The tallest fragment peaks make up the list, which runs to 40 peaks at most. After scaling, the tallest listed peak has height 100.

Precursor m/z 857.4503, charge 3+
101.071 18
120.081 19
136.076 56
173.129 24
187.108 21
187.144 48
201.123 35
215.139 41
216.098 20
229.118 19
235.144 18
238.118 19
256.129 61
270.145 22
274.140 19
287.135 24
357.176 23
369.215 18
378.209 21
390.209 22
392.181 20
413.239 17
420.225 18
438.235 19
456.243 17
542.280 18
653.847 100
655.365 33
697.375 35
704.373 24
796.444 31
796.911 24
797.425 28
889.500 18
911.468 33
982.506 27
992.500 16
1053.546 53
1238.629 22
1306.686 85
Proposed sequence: VSSLSLYDIANTPGVAADVGHINTR 0.99
Monoisotopic mass: 2569.3136 Da | Bond coverage: 12 of 24 | Observed mass: 2569.329 Da | Specificity: one end was not made by the enzyme
Ion assignments: 390.209: y(3), 697.375: y(6), 796.444: y(7), 911.468: y(8), 456.243: y(8)++, 982.506: y(9), 1053.546: y(10), 1306.686: y(13), 653.847: y(13)++, 704.373: y(14)++, 796.911: y(16)++, 992.500: y(19)++, 187.108: b(2), 274.140: b(3), 256.129: b(3)-H2O, 369.215: b(4)-H2O, 173.129: SL-CO internal, 201.123: SL internal, 216.098: NT internal, 229.118: DI internal, 287.135: ANT internal, 357.176: VAAD internal, 392.181: LYD internal, 136.076: imm(Y)

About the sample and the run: This sample is of Arabidopsis thaliana origin. Sample details: material: anthers; time: flower stage 12-15; genotype: wild type; extract: anti-FLAG immunoprecipitation. Proteins were subjected to digestion with trypsin. Acquisition: HCD on LTQ.